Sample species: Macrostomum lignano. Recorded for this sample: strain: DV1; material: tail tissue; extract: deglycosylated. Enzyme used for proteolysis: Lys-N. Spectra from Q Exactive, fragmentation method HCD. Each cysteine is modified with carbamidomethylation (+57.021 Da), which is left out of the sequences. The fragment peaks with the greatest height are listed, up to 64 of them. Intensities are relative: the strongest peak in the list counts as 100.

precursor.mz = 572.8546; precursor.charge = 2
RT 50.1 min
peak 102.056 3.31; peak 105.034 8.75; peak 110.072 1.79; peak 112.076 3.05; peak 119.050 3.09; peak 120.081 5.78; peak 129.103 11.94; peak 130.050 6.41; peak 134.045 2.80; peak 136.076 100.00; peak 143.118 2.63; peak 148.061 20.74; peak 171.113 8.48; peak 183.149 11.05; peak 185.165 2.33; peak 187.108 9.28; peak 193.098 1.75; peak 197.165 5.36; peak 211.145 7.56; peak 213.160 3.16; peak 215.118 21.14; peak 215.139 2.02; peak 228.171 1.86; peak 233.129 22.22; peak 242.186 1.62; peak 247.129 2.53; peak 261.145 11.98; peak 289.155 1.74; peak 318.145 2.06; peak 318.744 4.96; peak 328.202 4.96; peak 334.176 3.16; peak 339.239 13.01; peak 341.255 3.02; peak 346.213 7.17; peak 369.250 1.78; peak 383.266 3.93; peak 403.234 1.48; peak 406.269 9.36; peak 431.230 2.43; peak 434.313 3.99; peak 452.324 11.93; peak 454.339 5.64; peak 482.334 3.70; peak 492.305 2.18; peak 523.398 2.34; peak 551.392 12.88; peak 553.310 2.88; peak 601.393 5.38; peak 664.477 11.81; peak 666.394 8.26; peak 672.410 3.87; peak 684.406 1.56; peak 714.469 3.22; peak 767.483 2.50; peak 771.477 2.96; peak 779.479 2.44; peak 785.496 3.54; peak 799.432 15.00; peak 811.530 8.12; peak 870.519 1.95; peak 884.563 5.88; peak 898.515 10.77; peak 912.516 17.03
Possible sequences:
- IGYPIKLVLE: 0.99
Modified residues: none | Formula: C56H93N11O14 | Calculated mass: 1143.6903 Da | Error: +3.8 ppm | Backbone bonds with an ion: 8 of 9
Fragment matches:
peak 102.056 3.31 [immonium E]; peak 105.034 8.75 [none]; peak 110.072 1.79 [none]; peak 112.076 3.05 [none]; peak 119.050 3.09 [none]; peak 120.081 5.78 [none]; peak 129.103 11.94 [none]; peak 130.050 6.41 [y(1)-H2O]; peak 134.045 2.80 [none]; peak 136.076 100.00 [immonium Y]; peak 143.118 2.63 [a(2)]; peak 148.061 20.74 [y(1)]; peak 171.113 8.48 [b(2)]; peak 183.149 11.05 [internal-PI-CO]; peak 185.165 2.33 [internal-LV-CO]; peak 187.108 9.28 [none]; peak 193.098 1.75 [none]; peak 197.165 5.36 [none]; peak 211.145 7.56 [internal-PI]; peak 213.160 3.16 [internal-LV]; peak 215.118 21.14 [none]; peak 215.139 2.02 [none]; peak 228.171 1.86 [none]; peak 233.129 22.22 [none]; peak 242.186 1.62 [internal-IK]; peak 247.129 2.53 [none]; peak 261.145 11.98 [y(2)]; peak 289.155 1.74 [none]; peak 318.145 2.06 [internal-GYP]; peak 318.744 4.96 [none]; peak 328.202 4.96 [none]; peak 334.176 3.16 [b(3)]; peak 339.239 13.01 [internal-PIK]; peak 341.255 3.02 [internal-KLV]; peak 346.213 7.17 [none]; peak 369.250 1.78 [none]; peak 383.266 3.93 [none]; peak 403.234 1.48 [a(4)]; peak 406.269 9.36 [y(7) 2+]; peak 431.230 2.43 [b(4)]; peak 434.313 3.99 [none]; peak 452.324 11.93 [internal-PIKL]; peak 454.339 5.64 [internal-IKLV]; peak 482.334 3.70 [none]; peak 492.305 2.18 [none]; peak 523.398 2.34 [none]; peak 551.392 12.88 [internal-PIKLV]; peak 553.310 2.88 [none]; peak 601.393 5.38 [y(5)]; peak 664.477 11.81 [internal-PIKLVL]; peak 666.394 8.26 [none]; peak 672.410 3.87 [b(6)]; peak 684.406 1.56 [none]; peak 714.469 3.22 [none]; peak 767.483 2.50 [b(7)-H2O]; peak 771.477 2.96 [none]; peak 779.479 2.44 [none]; peak 785.496 3.54 [b(7)]; peak 799.432 15.00 [none]; peak 811.530 8.12 [y(7)]; peak 870.519 1.95 [none]; peak 884.563 5.88 [b(8)]; peak 898.515 10.77 [none]; peak 912.516 17.03 [none]